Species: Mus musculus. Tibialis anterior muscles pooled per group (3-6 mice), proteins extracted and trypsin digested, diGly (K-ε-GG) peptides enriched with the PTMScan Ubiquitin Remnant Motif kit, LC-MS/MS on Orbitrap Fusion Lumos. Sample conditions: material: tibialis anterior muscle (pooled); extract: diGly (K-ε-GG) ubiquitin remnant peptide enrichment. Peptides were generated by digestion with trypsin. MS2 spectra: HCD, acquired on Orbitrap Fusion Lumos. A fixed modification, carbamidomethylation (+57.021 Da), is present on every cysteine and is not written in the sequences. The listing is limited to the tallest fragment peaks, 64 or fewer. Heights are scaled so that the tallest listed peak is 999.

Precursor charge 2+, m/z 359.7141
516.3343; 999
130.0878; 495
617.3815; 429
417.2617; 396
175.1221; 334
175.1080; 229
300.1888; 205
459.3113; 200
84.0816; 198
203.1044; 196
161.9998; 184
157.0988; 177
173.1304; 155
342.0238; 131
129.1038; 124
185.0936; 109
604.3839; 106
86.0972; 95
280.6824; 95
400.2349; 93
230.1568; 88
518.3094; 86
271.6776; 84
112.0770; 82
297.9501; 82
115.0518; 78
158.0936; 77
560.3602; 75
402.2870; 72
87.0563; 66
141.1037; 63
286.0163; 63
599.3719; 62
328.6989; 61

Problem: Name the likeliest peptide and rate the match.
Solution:
- TTVGKGR (secure, 99%)

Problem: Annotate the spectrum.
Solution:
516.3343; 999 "y5"
130.0878; 495 "unassigned"
617.3815; 429 "y6"
417.2617; 396 "y4"
175.1221; 334 "y1"
175.1080; 229 "a2"
300.1888; 205 "y6-H2O 2+"
459.3113; 200 "unassigned"
84.0816; 198 "imm. K-NH3"
203.1044; 196 "b2"
161.9998; 184 "unassigned"
157.0988; 177 "int VG"
173.1304; 155 "unassigned"
342.0238; 131 "unassigned"
129.1038; 124 "int VG-CO"
185.0936; 109 "b2-H2O"
604.3839; 106 "unassigned"
86.0972; 95 "unassigned"
280.6824; 95 "unassigned"
400.2349; 93 "y4-NH3"
230.1568; 88 "unassigned"
518.3094; 86 "unassigned"
271.6776; 84 "unassigned"
112.0770; 82 "unassigned"
297.9501; 82 "unassigned"
115.0518; 78 "unassigned"
158.0936; 77 "y1-NH3"
560.3602; 75 "unassigned"
402.2870; 72 "unassigned"
87.0563; 66 "unassigned"
141.1037; 63 "unassigned"
286.0163; 63 "unassigned"
599.3719; 62 "y6-H2O"
328.6989; 61 "unassigned"

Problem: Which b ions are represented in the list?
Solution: b2.

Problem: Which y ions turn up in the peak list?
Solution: y1, y4, y5 and y6.

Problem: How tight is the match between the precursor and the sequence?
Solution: The calculated m/z is 359.7139, so the error is +0.4 ppm.